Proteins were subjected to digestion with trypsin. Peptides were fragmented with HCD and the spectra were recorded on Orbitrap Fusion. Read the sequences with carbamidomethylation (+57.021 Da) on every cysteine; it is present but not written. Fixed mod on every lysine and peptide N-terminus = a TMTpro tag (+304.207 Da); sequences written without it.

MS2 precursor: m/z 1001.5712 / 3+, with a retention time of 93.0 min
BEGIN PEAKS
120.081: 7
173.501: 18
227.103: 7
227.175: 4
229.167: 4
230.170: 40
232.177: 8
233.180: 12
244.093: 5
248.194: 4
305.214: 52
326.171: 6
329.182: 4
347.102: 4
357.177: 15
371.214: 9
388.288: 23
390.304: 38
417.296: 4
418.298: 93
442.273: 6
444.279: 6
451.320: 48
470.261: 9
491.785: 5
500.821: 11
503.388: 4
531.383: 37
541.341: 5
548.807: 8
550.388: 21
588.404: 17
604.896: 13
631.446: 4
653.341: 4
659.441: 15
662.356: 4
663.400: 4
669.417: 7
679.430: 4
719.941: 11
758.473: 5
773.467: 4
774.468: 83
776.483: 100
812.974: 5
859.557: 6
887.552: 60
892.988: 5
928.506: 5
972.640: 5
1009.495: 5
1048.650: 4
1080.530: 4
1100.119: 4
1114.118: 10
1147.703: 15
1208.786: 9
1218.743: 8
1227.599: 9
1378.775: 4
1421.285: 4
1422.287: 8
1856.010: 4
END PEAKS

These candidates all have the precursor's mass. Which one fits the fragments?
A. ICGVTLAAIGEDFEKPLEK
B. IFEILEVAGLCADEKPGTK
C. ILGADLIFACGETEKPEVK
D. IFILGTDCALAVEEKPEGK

Answer: C (ILGADLIFACGETEKPEVK). The b and y ions that match come to 2 for A, 2 for B, 22 for C and 2 for D.

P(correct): 99%
Ions assigned:
y1+: 451.320
y2+: 550.388
y3+: 679.430
y4+: 776.483
y5+: 1208.786
y5++: 604.896
y6++: 669.417
y7++: 719.941
y9++: 812.974
y10++: 892.988
y11+: 1856.010
y11++: 928.506
b1+: 418.298
b2+: 531.383
b3+: 588.404
b4+: 659.441
b5+: 774.468
b6+: 887.552
b8+: 1147.703
b9+: 1218.743
b10+: 1378.775
b15++: 1114.118
y4-H2O+: 758.473
a1+: 390.304
a2+: 503.388
a4+: 631.446
a6+: 859.557
internal-PE: 227.103
internal-LI: 227.175
internal-GAD: 244.093
internal-PEV: 326.171
internal-CGE: 347.102
internal-LGAD: 357.177
internal-TEK: 663.400
imm. F: 120.081
whole tag: 305.214